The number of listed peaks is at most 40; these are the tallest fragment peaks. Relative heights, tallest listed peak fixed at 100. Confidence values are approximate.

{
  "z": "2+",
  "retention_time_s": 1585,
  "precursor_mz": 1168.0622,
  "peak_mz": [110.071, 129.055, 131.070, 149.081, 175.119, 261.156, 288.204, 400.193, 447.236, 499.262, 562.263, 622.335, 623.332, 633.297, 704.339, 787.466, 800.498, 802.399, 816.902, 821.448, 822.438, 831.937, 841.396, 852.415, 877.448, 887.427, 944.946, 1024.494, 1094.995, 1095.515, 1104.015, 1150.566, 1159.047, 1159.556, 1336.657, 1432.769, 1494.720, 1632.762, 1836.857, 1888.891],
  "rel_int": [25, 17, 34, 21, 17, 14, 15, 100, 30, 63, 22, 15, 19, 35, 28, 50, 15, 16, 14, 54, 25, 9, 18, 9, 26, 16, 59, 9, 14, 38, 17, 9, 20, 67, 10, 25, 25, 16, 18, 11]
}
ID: RQDVPGPASSGAAAASAHAADWNK (fairly confident)
Modifications: none
Monoisotopic mass: 2334.1101 Da
Intensity explained: 55%
Bond coverage: 10 of 23
Protein match: Uveal autoantigen with coiled-coil domains and ankyrin repeats (UACA, Q9BZF9)
Protein positions: 10-33
Species: Homo sapiens
Measured neutral mass: 2334.110 Da
Peak annotations: 110.071 (imm. H); 261.156 (y2); 400.193 (b3); 447.236 (y3); 499.262 (b4); 562.263 (y4); 633.297 (y5); 704.339 (y6); 841.396 (y7); 887.427 (b20++); 944.946 (b21++); 1094.995 (b23++); 1159.047 (parent-H2O++); 1159.556 (parent-NH3++); 1336.657 (b15); 1494.720 (b17); 1836.857 (y20); 1888.891 (b21)

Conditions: Species sampled: Homo sapiens. Sample details: run type: fraction series; strain: MHCC97H; material: cells; health: hepatocellular carcinoma; method: Q Exactive, data-dependent LC-MS/MS. The technique used to fragment the peptides was HCD.